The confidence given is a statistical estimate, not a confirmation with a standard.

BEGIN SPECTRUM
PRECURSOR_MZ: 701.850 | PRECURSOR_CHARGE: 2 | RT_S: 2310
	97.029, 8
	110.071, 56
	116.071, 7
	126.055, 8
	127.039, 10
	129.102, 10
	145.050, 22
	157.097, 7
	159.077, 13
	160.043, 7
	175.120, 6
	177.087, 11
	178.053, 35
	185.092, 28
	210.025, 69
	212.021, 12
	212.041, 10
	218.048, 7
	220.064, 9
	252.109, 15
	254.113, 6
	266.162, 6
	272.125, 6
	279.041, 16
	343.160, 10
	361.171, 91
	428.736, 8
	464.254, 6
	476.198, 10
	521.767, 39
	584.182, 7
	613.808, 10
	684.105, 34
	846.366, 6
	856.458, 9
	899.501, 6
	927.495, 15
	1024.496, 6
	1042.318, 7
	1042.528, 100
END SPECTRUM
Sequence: KRAAAASEAADPSSA - 90%
Theoretical neutral mass: 1401.6848 Da | Matched intensity: 50% | Cleavages seen: 4 of 14 | Stretches of unproven order: K1-A9, P12-S13, S14-A15
Annotation: 1042.528 (b11) | 361.171 (y4) | 521.767 (b11^2) | 185.092 (internal-PS) | 927.495 (b10) | 159.077 (y2-18) | 177.087 (y2) | 476.198 (y5) | 613.808 (b13^2) | 343.160 (y4-18) | 856.458 (b9) | 428.736 (b9^2) | 157.097 (internal-PS-28) | 899.501 (a10) | 254.113 (internal-EAA-18) | 464.254 (b10^2) | 272.125 (internal-EAA)

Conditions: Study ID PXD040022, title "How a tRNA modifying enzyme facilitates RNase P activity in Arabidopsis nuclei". The sample comes from Nicotiana benthamiana. Experimental condition: material: leaves; extract: immunoprecipitation. Proteins were digested with trypsin. Spectra were acquired on Q Exactive.